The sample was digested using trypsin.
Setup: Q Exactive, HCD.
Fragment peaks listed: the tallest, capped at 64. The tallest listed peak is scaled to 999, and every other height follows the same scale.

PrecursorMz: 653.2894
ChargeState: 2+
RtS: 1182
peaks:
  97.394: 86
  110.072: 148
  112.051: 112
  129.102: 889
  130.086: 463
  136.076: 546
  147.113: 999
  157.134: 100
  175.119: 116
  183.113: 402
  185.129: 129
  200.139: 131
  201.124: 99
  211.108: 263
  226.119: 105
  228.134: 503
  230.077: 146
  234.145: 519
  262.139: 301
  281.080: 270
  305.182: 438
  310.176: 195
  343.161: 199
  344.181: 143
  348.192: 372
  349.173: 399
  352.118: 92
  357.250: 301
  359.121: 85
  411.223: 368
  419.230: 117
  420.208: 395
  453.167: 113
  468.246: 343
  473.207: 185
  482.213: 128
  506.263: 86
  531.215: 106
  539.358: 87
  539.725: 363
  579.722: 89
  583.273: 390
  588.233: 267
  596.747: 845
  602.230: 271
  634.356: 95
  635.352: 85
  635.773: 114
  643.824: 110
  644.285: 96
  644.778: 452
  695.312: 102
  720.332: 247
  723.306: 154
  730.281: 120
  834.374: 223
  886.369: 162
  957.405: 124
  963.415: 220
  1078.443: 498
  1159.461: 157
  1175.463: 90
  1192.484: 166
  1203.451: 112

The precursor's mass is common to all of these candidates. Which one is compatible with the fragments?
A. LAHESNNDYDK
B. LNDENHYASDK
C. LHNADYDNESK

Select B (LNDENHYASDK).

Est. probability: 99%
Fragment matches:
imm. H: 110.072
y1-H2O+: 129.102
y1-NH3+: 130.086
imm. Y: 136.076
y1+: 147.113
a2+: 200.139
b2-NH3+: 211.108
b2+: 228.134
int. ND: 230.077
y2+: 262.139
b3+: 343.161
y3+: 349.173
int. NDE: 359.121
y4+: 420.208
y8-H2O++: 473.207
y8++: 482.213
y9-NH3++: 531.215
y9++: 539.725
y5+: 583.273
y10-NH3++: 588.233
y10++: 596.747
precursor-H2O++: 644.285
precursor-NH3++: 644.778
a6+: 695.312
y6+: 720.332
b6+: 723.306
y7+: 834.374
b7+: 886.369
b8+: 957.405
y8+: 963.415
y9+: 1078.443
b10+: 1159.461
y10-NH3+: 1175.463
y10+: 1192.484